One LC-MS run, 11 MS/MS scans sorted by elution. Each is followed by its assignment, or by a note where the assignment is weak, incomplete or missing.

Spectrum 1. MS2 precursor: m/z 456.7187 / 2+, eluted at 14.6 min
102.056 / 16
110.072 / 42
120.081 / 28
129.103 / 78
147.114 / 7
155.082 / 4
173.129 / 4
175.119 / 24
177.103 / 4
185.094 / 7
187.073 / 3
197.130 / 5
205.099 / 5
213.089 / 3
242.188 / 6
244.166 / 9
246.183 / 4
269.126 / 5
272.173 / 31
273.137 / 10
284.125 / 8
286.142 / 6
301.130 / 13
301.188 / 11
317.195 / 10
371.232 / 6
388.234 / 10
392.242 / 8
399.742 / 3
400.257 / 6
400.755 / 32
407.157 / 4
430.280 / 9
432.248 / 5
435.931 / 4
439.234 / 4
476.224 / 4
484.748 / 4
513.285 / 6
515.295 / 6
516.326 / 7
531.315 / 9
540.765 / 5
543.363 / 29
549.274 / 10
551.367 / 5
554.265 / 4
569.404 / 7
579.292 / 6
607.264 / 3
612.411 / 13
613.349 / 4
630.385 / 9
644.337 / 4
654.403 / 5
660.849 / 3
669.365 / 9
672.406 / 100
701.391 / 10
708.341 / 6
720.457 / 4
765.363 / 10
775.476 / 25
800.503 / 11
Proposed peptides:
1) FGEGSIM(+15.99)R, probability 0.90
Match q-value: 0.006; Protein: Protein RecA (recA, A0A1M6KZH3); Protein positions: 27-34; Order not shown by the fragments: G4-M7
Identified fragments: 120.081 immonium F, 175.119 y1, 102.056 immonium E, 765.363 y7, 579.292 y5, 515.295 y5-CH4SO, 708.341 y6, 205.099 b2, 177.103 a2, 644.337 y6-CH4SO

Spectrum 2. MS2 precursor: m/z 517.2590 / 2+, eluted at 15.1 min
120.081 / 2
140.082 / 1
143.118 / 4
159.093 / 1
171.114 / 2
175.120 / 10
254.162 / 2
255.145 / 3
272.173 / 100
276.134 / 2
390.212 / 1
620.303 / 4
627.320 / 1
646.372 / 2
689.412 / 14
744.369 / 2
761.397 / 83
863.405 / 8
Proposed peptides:
1) AVGWTEQRS, probability 0.90
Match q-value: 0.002; Protein: Antitoxin HicB (SAMN02745219_01912, A0A1M6H3H6); Protein positions: 113-121; Order not shown by the fragments: A1-V2, G3-W4, T5-E6, Q7-S9
Identified fragments: 863.405 y7, 143.118 a2, 620.303 y5, 171.114 b2, 390.212 y3, 159.093 immonium W

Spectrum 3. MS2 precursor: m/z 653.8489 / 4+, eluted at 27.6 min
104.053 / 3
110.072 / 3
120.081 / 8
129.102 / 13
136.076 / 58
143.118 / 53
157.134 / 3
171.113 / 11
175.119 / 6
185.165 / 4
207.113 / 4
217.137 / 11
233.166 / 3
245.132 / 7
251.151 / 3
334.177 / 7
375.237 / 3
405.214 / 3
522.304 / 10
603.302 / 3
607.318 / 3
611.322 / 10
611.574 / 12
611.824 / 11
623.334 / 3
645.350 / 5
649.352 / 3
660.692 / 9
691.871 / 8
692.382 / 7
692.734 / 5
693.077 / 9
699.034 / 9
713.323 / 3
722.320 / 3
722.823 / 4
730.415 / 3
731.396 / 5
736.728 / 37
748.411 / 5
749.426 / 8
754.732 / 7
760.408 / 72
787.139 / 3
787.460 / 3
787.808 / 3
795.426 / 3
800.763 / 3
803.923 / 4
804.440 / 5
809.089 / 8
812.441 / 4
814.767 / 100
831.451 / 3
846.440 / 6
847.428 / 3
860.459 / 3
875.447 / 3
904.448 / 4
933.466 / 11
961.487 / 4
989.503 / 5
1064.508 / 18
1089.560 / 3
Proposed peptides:
1) GLYALDRAEQLHRPQDNIFVTR, probability 0.99
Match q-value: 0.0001; Protein: NAD(P)-dependent iron-only hydrogenase catalytic subunit (SAMN02745219_02958, A0A1M6KRP4); Protein positions: 528-549; Order not shown by the fragments: G1-L2, R7-A8, R13-D16, N17-I18, V20-T21
Identified fragments: 814.767 y20+++, 760.408 y19+++, 136.076 immonium Y, 143.118 a2, 736.728 y18+++, 611.574 y20++++ isotope, 171.113 b2, 611.824 y20++++ 2nd isotope, 522.304 y4, 611.322 y20++++, 660.692 y16+++, 699.034 y17+++, 120.081 immonium F, 691.871 y11++, 749.426 y6, 334.177 b3, 846.440 y7-H2O, 175.119 y1, 748.411 y12++, 989.503 b9, 812.441 y13++, 803.923 y13-NH3++, 375.237 y3, 110.072 immonium H, 251.151 int LH, 623.334 y10++, 847.428 y7-NH3, 607.318 b11-NH3++, 405.214 b4, 860.459 b8, 649.352 parent-H2O++++

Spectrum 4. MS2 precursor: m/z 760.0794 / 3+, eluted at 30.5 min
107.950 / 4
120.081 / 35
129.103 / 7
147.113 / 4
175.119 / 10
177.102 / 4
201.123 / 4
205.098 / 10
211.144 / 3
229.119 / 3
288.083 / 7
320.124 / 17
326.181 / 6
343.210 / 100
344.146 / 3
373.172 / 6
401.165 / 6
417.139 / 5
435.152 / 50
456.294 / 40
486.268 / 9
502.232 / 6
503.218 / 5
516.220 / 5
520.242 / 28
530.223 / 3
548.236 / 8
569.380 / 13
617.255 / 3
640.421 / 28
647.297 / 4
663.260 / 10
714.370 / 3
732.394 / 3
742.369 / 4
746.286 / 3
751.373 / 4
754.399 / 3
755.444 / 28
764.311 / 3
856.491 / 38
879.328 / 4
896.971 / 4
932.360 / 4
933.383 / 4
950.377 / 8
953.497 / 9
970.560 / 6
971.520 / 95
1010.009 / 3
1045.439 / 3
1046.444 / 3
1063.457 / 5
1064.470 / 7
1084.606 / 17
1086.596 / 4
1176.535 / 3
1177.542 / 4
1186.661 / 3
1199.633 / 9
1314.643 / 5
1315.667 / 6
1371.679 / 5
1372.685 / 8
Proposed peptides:
1) LRTDPMYSKGKEELEQLLK, probability 0.90
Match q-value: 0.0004; Protein: 1-deoxy-D-xylulose-5-phosphate synthase (dxs, A0A1M6I6A2); Protein positions: 193-211; Order not shown by the fragments: L1-D4, P5-M6, Y7-K9, G10-L17
Identified fragments: 486.268 b4, 129.103 y1-H2O, 896.971 y15++, 147.113 y1, 1010.009 b17++, 754.399 parent-NH3+++, 1186.661 y10, 714.370 b6
Apparently also in the isolation window: FGDDIDTDAIIPAR, charge 2, m/z 759.88; its peaks: 175.119 y1, 205.098 b2, 320.124 b3, 343.210 y3, 435.152 b4, 456.294 y4, 548.236 b5, 663.260 b6, 755.444 y7, 764.311 b7, 856.491 y8, 879.328 b8, 950.377 b9, 1063.457 b10, 1176.535 b11, 1314.643 y12, 1371.679 y13

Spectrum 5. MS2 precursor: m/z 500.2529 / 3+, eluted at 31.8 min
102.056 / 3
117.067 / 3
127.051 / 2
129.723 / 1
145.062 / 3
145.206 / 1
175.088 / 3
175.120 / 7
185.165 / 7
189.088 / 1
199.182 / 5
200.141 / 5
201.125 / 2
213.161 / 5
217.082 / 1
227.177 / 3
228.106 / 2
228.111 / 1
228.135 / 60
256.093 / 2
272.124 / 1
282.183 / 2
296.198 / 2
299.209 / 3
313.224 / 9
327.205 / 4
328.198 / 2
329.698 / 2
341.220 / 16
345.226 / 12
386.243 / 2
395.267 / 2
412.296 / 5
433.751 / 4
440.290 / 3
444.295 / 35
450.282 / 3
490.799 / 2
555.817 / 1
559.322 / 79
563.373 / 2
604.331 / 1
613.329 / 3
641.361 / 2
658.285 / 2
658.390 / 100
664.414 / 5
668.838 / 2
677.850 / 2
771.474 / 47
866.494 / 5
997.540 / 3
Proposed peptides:
1) GSEDIM(+15.99)WTIKFR, probability 0.55
2) GSEDIMW(+15.99)TIKFR, probability 0.35
The doubt is over which residue is modified.
Identified fragments (first sequence): 175.120 y1, 664.414 y5, 102.056 immonium E, 613.329 y9++, 117.067 a2, 450.282 y3, 145.062 b2, 997.540 y7, 668.838 y10-H2O++, 127.051 b2-H2O, 282.183 y4++, 677.850 y10++, 256.093 b3-H2O, 563.373 y4, 555.817 y8++, 604.331 y9-H2O++
Apparently also in the isolation window: GGLLVDVGLR, charge 2, m/z 499.81; its peaks: 228.135 b3, 341.220 b4, 345.226 y3, 440.290 b5, 444.295 y4, 559.322 y5, 658.390 y6, 771.474 y7

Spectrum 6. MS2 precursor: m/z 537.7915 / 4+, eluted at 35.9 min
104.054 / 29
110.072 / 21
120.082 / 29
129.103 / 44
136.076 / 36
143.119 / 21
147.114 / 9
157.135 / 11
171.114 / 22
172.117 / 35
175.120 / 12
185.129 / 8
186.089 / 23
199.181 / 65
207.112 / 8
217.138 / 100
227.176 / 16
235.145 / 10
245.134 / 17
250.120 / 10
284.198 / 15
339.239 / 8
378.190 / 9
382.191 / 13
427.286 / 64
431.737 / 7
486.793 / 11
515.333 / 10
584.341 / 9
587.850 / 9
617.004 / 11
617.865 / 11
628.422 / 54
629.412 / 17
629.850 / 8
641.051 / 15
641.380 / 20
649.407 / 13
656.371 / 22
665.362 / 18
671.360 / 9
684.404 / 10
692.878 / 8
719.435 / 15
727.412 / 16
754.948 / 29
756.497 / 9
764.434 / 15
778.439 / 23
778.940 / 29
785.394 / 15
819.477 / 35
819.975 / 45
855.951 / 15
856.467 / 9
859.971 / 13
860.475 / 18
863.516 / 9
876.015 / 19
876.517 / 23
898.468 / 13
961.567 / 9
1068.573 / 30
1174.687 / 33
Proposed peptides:
1) MIANYPFHPTLVDFLNKK, probability 0.90
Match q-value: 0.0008; Protein: DUF7744 domain-containing protein (SAMN02745219_00714, A0A1M6CPV5); Protein positions: 353-370; Order not shown by the fragments: M1-I2, A3-N4, P6-F7, P9-L11, F14-K17
Identified fragments: 217.138 y5+++, 129.103 y1-H2O, 136.076 immonium Y, 1174.687 y10, 104.054 immonium M, 120.082 immonium F, 778.940 y13++ isotope, 778.439 y13++, 656.371 y11++, 110.072 immonium H, 860.475 y14++ isotope, 245.134 b2, 764.434 y6, 859.971 y14++, 382.191 int PFH, 649.407 y5, 587.850 y10++, 147.114 y1, 863.516 y7

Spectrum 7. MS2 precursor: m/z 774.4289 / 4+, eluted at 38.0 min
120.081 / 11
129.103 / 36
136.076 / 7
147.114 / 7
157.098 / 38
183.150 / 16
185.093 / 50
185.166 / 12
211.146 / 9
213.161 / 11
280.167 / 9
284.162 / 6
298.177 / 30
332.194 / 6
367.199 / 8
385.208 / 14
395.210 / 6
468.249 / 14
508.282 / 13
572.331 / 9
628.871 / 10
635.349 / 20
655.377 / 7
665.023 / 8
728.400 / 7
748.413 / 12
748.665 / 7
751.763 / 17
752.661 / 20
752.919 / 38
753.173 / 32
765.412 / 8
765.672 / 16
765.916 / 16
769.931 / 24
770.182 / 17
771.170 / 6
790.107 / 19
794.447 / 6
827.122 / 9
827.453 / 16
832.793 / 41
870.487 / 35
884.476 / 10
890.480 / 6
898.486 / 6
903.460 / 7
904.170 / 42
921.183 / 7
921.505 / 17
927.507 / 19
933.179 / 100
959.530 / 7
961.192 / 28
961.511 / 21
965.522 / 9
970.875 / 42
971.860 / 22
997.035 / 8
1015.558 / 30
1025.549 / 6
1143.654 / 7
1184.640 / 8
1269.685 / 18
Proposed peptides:
1) SPLSTLQDAEVERVLAELKGGNEKVVNAK, probability 0.90
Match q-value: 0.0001; Protein: Translation initiation factor IF-2 (infB, A0A1M6B4N7); Protein positions: 33-61; Order not shown by the fragments: S1-P2, A9-E17, G20-V26, N27-A28
Identified fragments: 933.179 y26+++, 185.093 b2, 904.170 y25+++, 970.875 y27+++, 832.793 y23+++, 157.098 a2, 129.103 y1-H2O, 870.487 y24+++, 1015.558 y10, 298.177 b3, 769.931 parent-H2O++++, 790.107 y22+++, 770.182 parent-H2O++++ isotope, 751.763 y21+++, 183.150 int PL-CO, 468.249 b5-H2O, 385.208 b4, 508.282 y10++, 185.166 int VL-CO, 213.161 int VL, 628.871 y12++, 280.167 b3-H2O, 572.331 y11++, 211.146 int PL, 367.199 b4-H2O, 1143.654 y11, 147.114 y1, 332.194 y3

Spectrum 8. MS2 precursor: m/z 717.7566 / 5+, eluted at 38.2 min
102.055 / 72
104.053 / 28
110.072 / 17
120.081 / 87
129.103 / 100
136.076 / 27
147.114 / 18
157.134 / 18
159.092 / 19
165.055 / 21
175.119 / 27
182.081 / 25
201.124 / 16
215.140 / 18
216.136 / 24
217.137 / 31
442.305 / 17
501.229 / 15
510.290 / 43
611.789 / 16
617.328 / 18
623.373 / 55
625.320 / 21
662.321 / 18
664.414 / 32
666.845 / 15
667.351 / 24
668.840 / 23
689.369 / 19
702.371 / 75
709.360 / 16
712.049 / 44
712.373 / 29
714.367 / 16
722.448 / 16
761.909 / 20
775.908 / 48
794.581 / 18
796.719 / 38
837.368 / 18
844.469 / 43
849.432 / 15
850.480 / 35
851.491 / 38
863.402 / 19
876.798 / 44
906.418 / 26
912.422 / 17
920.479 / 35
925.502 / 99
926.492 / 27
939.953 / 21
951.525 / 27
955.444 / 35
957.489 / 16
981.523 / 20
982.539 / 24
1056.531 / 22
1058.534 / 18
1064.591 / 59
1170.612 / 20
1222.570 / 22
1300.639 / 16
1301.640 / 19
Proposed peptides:
1) ALKAYREEVQSGAFPGPEHGFDMSEEVLSKLY, probability 0.90
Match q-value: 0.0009; Protein: 3-methyl-2-oxobutanoate hydroxymethyltransferase (panB, A0A1M6DZG1); Protein positions: 247-278; Order not shown by the fragments: A1-G12, P15-E25, S29-L31
Identified fragments: 120.081 immonium F, 702.371 b13++, 102.055 immonium E, 623.373 y5, 775.908 b14++, 510.290 y4, 851.491 y7, 104.053 immonium M, 136.076 immonium Y, 182.081 y1, 667.351 b12++ isotope, 1170.612 b10-H2O, 157.134 a2, 110.072 immonium H, 442.305 int LSKL, 957.489 b18-NH3++, 722.448 y6, 666.845 b12++

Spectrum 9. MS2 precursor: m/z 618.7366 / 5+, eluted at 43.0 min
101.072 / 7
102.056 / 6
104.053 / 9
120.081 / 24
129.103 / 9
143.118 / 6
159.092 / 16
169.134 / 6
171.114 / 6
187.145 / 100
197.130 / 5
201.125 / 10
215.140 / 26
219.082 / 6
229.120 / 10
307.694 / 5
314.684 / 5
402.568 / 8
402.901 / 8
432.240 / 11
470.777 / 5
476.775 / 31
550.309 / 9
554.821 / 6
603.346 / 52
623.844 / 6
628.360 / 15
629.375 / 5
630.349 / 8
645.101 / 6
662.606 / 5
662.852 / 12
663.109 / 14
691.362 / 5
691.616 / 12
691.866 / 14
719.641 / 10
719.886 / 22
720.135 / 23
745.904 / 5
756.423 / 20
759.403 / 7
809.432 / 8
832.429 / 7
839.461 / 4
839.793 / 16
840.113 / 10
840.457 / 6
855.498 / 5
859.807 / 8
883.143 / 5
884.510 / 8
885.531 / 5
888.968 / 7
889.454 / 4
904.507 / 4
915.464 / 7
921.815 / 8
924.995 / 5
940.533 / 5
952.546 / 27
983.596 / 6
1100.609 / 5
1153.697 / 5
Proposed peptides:
1) TILDMGGAEKLLGKGDMLFFPVGAPKPMR, probability 0.90
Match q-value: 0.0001; Protein: DNA segregation ATPase FtsK/SpoIIIE, S-DNA-T family (SAMN02745219_00374, A0A1M6BB59); Protein positions: 609-637; Order not shown by the fragments: T1-I2, L3-D4, G6-D16, M17-L18, G23-A24, P25-R29
Identified fragments: 187.145 a2, 476.775 y9++, 952.546 y9, 215.140 b2, 120.081 immonium F, 756.423 y7, 628.360 y5, 201.125 int LD-CO, 229.120 int LD, 104.053 immonium M, 550.309 y10++, 102.056 immonium E, 171.114 int LG, 143.118 int LG-CO, 623.844 y11++, 855.498 y8, 883.143 y25+++, 197.130 b2-H2O, 314.684 y5++, 745.904 y13++, 839.461 y24+++

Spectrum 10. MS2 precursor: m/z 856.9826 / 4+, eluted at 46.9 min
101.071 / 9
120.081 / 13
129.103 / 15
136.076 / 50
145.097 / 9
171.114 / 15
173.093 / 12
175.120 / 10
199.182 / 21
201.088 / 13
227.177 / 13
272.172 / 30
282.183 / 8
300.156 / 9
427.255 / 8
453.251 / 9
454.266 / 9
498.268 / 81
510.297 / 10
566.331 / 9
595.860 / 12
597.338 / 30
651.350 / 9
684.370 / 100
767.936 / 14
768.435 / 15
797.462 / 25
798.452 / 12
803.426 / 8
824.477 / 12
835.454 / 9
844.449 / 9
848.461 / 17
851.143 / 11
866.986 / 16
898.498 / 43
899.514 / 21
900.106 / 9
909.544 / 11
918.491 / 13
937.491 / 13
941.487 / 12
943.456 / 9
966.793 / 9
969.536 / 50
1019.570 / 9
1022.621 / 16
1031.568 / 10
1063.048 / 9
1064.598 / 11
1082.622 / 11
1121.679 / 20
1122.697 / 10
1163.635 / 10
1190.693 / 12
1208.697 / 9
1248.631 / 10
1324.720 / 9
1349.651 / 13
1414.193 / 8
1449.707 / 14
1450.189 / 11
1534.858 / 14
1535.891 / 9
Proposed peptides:
1) ATPALLDKVLVSYYGTPTPINQLATISVPEPR, probability 0.90
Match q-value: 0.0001; Protein: Ribosome-recycling factor (frr, A0A1M6B384); Protein positions: 33-64; Order not shown by the fragments: A1-T2, P3-L5, L6-V9, V11-Y14, G15-T16, P17-I20, N21-Q22, P29-E30
Identified fragments: 684.370 y6, 498.268 y4, 136.076 immonium Y, 969.536 y9, 898.498 y8, 272.172 y2, 597.338 y5, 797.462 y7, 199.182 int LL-CO, 1022.621 b10, 866.986 y16++, 768.435 b14++ isotope, 767.936 b14++, 1534.858 b14, 227.177 int LL, 173.093 b2, 595.860 b12-H2O++, 909.544 b9, 1082.622 y10, 1163.635 b22-NH3++, 175.120 y1, 510.297 int PALLD, 454.266 b5, 566.331 int PINQL, 300.156 int TPT, 1324.720 y12, 651.350 int PTPINQ, 145.097 a2, 101.071 immonium Q, 282.183 int PAL

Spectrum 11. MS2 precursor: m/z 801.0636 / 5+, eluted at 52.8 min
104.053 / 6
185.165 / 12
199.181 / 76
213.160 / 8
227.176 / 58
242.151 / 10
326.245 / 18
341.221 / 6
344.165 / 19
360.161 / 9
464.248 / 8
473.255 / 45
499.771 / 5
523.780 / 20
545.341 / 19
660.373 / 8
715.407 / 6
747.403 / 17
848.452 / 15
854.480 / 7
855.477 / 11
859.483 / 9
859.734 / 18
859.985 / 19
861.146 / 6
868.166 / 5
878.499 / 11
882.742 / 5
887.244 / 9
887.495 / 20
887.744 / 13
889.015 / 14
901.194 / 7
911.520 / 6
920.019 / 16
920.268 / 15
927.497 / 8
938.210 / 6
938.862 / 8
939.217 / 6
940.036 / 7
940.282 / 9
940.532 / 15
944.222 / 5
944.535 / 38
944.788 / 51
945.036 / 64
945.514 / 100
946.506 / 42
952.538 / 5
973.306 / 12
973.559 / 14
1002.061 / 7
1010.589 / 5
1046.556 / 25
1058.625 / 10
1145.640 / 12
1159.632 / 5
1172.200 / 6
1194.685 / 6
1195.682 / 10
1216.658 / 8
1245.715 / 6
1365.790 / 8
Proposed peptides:
1) LLVIQPWDKTILPEIERAILKSDLGITPTSDGTVIR, probability 0.90
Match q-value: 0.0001; Protein: Ribosome-recycling factor (frr, A0A1M6B384); Protein positions: 65-100; Order not shown by the fragments: I4-Q5, P6-T10, P13-E16, R17-A18, I19-L24, G32-R36
Identified fragments: 945.514 y9, 199.181 a2, 945.036 b16++, 227.176 b2, 473.255 y9++, 1046.556 y10, 523.780 y10++, 545.341 y5, 326.245 b3, 747.403 y7, 848.452 y8, 185.165 int LV-CO, 1145.640 y31+++, 242.151 int IQ, 1058.625 b18++, 1216.658 y12, 464.248 y9-H2O++, 660.373 y6, 213.160 int LV, 927.497 y9-H2O, 861.146 y24+++, 341.221 int VIQ, 1194.685 b10, 1159.632 y11

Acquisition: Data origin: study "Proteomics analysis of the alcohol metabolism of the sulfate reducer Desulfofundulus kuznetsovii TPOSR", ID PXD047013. Organism(s): Desulfofundulus sp. TPOSR. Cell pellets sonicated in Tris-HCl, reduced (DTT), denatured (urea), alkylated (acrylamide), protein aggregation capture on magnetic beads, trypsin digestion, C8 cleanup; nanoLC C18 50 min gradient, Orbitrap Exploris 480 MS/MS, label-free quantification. Sample conditions: strain: TPOSR (DSM 110707); genome: GCF_011393055.1; material: cells; treatment: lactate (20 mM) as electron donor; time: mid-exponential phase. The digesting enzyme was trypsin. Acquired on Orbitrap Exploris 480 with HCD.